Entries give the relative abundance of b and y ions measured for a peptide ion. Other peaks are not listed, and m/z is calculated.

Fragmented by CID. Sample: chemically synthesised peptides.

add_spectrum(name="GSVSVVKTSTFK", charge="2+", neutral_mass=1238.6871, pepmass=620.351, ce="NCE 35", peak_list={244.129: (2, "b3"), 294.181: (5, "y2"), 331.161: (6, "b4"), 395.229: (10, "y3"), 405.740: (3, "y7²⁺"), 430.230: (6, "b5"), 455.274: (5, "y8²⁺"), 482.261: (12, "y4"), 498.790: (62, "y9²⁺"), 529.298: (5, "b6"), 547.298: (2, "b11²⁺"), 548.324: (35, "y10²⁺"), 583.309: (41, "y5"), 591.840: (6, "y11²⁺"), 657.393: (2, "b7"), 711.404: (53, "y6"), 758.441: (8, "b8"), 810.472: (100, "y7"), 845.473: (3, "b9"), 909.540: (27, "y8"), 946.520: (4, "b10"), 996.572: (37, "y9"), 1093.589: (6, "b11"), 1095.641: (2, "y10")})

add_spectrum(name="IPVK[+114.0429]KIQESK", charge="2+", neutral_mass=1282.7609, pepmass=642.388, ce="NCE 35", peak_list={211.144: (1, "b2"), 234.145: (7, "y2"), 310.213: (1, "b3"), 363.187: (3, "y3"), 487.785: (5, "y7²⁺"), 491.246: (5, "y4"), 525.819: (1, "b8²⁺"), 537.319: (9, "y8²⁺"), 552.350: (7, "b4"), 569.335: (3, "b9²⁺"), 585.846: (100, "y9²⁺"), 604.330: (8, "y5"), 680.445: (4, "b5"), 732.425: (10, "y6"), 793.529: (5, "b6"), 921.588: (6, "b7"), 974.563: (8, "y7"), 1050.631: (12, "b8"), 1073.631: (5, "y8"), 1137.663: (3, "b9"), 1170.684: (1, "y9")})

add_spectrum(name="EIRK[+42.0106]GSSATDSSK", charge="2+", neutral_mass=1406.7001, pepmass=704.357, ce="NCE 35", peak_list={234.145: (2, "y2"), 321.177: (13, "y3"), 399.235: (2, "b3"), 436.204: (3, "y4"), 537.251: (4, "y5"), 569.341: (3, "b4"), 583.294: (3, "y11²⁺"), 608.289: (3, "y6"), 626.362: (1, "b5"), 631.305: (4, "b12²⁺"), 639.836: (44, "y12²⁺"), 695.321: (100, "y7"), 782.353: (3, "y8"), 800.426: (2, "b7"), 839.374: (4, "y9"), 871.463: (5, "b8"), 972.511: (5, "b9"), 1009.480: (3, "y10"), 1087.538: (29, "b10"), 1174.570: (5, "b11"), 1261.602: (6, "b12")})

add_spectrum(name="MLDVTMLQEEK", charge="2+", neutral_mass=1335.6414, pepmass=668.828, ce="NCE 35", peak_list={245.132: (15, "b2"), 276.155: (4, "y2"), 360.159: (31, "b3"), 405.198: (13, "y3"), 459.227: (25, "b4"), 533.257: (33, "y4"), 546.766: (2, "y9²⁺"), 560.275: (18, "b5"), 603.308: (5, "y10²⁺"), 646.341: (34, "y5"), 691.315: (14, "b6"), 777.381: (42, "y6"), 804.399: (23, "b7"), 878.429: (100, "y7"), 932.458: (14, "b8"), 977.497: (25, "y8"), 1061.501: (8, "b9"), 1092.524: (78, "y9"), 1190.543: (9, "b10"), 1205.608: (6, "y10")})

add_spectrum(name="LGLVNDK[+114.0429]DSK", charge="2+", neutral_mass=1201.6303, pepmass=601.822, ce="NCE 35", peak_list={234.145: (20, "y2"), 284.197: (27, "b3"), 349.172: (6, "y3"), 383.265: (10, "b4"), 460.228: (9, "y7²⁺"), 497.308: (6, "b5"), 516.770: (36, "y8²⁺"), 545.280: (90, "y9²⁺"), 591.310: (16, "y4"), 612.335: (4, "b6"), 706.337: (24, "y5"), 820.380: (100, "y6"), 854.473: (6, "b7"), 919.448: (40, "y7"), 969.500: (31, "b8"), 1032.532: (2, "y8"), 1056.532: (5, "b9"), 1089.553: (4, "y9")})

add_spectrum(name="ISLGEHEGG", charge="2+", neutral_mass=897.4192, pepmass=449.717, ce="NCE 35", peak_list={201.123: (37, "b2"), 262.103: (2, "y3"), 314.207: (1, "b3"), 349.659: (27, "y7²⁺"), 371.229: (5, "b4"), 383.690: (4, "b7²⁺"), 393.175: (2, "y8²⁺"), 399.162: (7, "y4"), 412.201: (12, "b8²⁺"), 500.271: (1, "b5"), 528.205: (6, "y5"), 585.226: (48, "y6"), 637.330: (4, "b6"), 698.310: (100, "y7"), 766.373: (2, "b7"), 785.342: (32, "y8"), 823.394: (1, "b8")})

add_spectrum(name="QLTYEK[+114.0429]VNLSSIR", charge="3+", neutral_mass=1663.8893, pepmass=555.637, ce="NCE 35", peak_list={175.119: (3, "y1"), 231.637: (1, "y4²⁺"), 242.150: (6, "b2"), 288.203: (7, "y2"), 343.198: (5, "b3"), 345.201: (11, "y6²⁺"), 375.235: (26, "y3"), 394.735: (8, "y7²⁺"), 439.224: (5, "b6²⁺"), 462.267: (100, "y4"), 488.759: (11, "b7²⁺"), 506.261: (6, "b4"), 515.804: (16, "y8²⁺"), 545.780: (10, "b8²⁺"), 575.351: (36, "y5"), 580.325: (11, "y9²⁺"), 602.322: (7, "b9²⁺"), 635.304: (8, "b5"), 645.838: (3, "b10²⁺"), 661.857: (11, "y10²⁺"), 689.394: (55, "y6"), 712.381: (43, "y11²⁺"), 768.923: (4, "y12²⁺"), 788.462: (5, "y7"), 877.441: (2, "b6"), 976.510: (1, "b7")})

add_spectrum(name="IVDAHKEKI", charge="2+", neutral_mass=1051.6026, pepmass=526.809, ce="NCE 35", peak_list={213.160: (13, "b2"), 260.197: (6, "y2"), 328.187: (16, "b3"), 389.239: (4, "y3"), 397.214: (1, "b7²⁺"), 399.224: (1, "b4"), 420.732: (36, "y7²⁺"), 461.261: (100, "b8²⁺"), 470.267: (57, "y8²⁺"), 517.334: (60, "y4"), 536.283: (6, "b5"), 654.393: (11, "y5"), 664.378: (9, "b6"), 725.430: (13, "y6"), 793.420: (7, "b7"), 840.457: (42, "y7"), 921.515: (2, "b8"), 939.526: (4, "y8")})

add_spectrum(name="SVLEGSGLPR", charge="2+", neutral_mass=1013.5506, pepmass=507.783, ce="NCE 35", peak_list={175.119: (2, "y1"), 187.108: (19, "b2"), 272.172: (51, "y2"), 300.192: (19, "b3"), 385.256: (8, "y3"), 414.732: (100, "y8²⁺"), 429.234: (28, "b4"), 442.277: (26, "y4"), 464.267: (1, "y9²⁺"), 486.256: (6, "b5"), 529.309: (14, "y5"), 573.288: (10, "b6"), 586.331: (73, "y6"), 630.309: (4, "b7"), 715.373: (48, "y7"), 743.393: (29, "b8"), 828.457: (56, "y8")})

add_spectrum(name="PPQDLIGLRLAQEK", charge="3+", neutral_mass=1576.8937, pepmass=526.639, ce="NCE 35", peak_list={195.113: (1, "b2"), 276.155: (3, "y2"), 323.171: (1, "b3"), 438.198: (10, "b4"), 457.775: (8, "y8²⁺"), 475.251: (3, "y4"), 495.790: (6, "b9²⁺"), 514.317: (4, "y9²⁺"), 551.282: (4, "b5"), 552.332: (3, "b10²⁺"), 570.859: (24, "y10²⁺"), 588.335: (11, "y5"), 628.372: (9, "y11²⁺"), 651.880: (15, "b12²⁺"), 664.366: (3, "b6"), 692.401: (24, "y12²⁺"), 716.401: (45, "b13²⁺"), 740.928: (100, "y13²⁺"), 914.542: (4, "y8")})

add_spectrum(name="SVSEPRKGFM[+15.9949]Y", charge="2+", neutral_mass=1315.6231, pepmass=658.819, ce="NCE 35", peak_list={187.108: (2, "b2"), 274.140: (5, "b3"), 329.117: (5, "y2"), 403.182: (2, "b4"), 457.731: (35, "y7²⁺"), 476.185: (2, "y3"), 494.764: (8, "b9²⁺"), 522.253: (9, "y8²⁺"), 533.206: (1, "y4"), 565.769: (100, "y9²⁺"), 568.282: (20, "b10²⁺"), 615.303: (6, "y10²⁺"), 784.431: (12, "b7"), 817.403: (3, "y6"), 841.453: (7, "b8"), 914.455: (58, "y7"), 988.521: (10, "b9"), 1043.498: (4, "y8"), 1130.530: (32, "y9")})

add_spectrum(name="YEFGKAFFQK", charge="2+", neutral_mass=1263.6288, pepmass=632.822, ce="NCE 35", peak_list={275.171: (7, "y2"), 293.113: (52, "b2"), 384.724: (4, "y6²⁺"), 413.235: (4, "y7²⁺"), 422.240: (15, "y3"), 440.182: (7, "b3"), 486.769: (100, "y8²⁺"), 495.740: (4, "b8²⁺"), 497.203: (4, "b4"), 551.290: (30, "y9²⁺"), 569.308: (43, "y4"), 625.298: (37, "b5"), 640.345: (19, "y5"), 696.335: (7, "b6"), 768.440: (13, "y6"), 825.462: (41, "y7"), 843.404: (9, "b7"), 972.530: (59, "y8"), 990.472: (13, "b8"), 1101.573: (7, "y9"), 1118.531: (24, "b9")})

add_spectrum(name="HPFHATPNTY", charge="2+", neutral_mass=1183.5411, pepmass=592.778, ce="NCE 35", peak_list={182.081: (5, "y1"), 235.119: (19, "b2"), 283.129: (9, "y2"), 295.645: (8, "b5²⁺"), 346.169: (3, "b6²⁺"), 382.187: (2, "b3"), 394.696: (2, "b7²⁺"), 397.172: (2, "y3"), 451.717: (27, "b8²⁺"), 475.722: (4, "y8²⁺"), 494.225: (76, "y4"), 502.241: (100, "b9²⁺"), 519.246: (8, "b4"), 524.248: (16, "y9²⁺"), 666.309: (2, "y6"), 691.331: (70, "b6"), 803.368: (4, "y7"), 902.427: (11, "b8"), 950.437: (9, "y8"), 1003.474: (6, "b9"), 1047.489: (10, "y9")})